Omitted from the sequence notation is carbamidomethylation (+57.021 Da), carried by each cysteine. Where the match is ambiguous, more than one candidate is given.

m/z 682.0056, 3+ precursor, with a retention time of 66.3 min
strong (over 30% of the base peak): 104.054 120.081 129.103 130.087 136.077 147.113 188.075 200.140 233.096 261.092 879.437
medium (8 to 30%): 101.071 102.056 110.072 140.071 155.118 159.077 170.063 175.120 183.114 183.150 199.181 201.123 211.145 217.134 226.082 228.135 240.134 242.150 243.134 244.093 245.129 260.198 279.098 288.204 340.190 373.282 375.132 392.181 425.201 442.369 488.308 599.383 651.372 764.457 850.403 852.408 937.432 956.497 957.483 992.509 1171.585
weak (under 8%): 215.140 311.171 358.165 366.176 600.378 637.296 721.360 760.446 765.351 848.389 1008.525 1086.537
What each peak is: 104.054 -> Imm-M, 129.103 -> y1-H2O+, 136.077 -> Imm-Y, 233.096 -> a2+, 147.113 -> y1+, 130.087 -> y1-NH3+, 261.092 -> b2+, 260.198 -> y2+, 102.056 -> Imm-E, 375.132 -> b3+, 101.071 -> Imm-Q, 1171.585 -> y9+, 373.282 -> y3+, 392.181 -> int. LYD, 651.372 -> y5+, 764.457 -> y6+, 488.308 -> y4+, 1008.525 -> y8+
Candidates: {"MENLQEKYDELYDLIK": "99%"}
Mods: none | Theoretical neutral mass: 2042.9871 Da | Error: +3.9 ppm | Bonds covered: 10 of 15 | Observed mass: 2042.995 Da

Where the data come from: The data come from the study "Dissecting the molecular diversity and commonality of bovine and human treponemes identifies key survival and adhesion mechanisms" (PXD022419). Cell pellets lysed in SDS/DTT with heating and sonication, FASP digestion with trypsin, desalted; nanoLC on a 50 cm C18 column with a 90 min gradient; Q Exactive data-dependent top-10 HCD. Conditions of this sample: material: cell pellet. Digestion of the proteins employed trypsin. Instrument used: Q Exactive.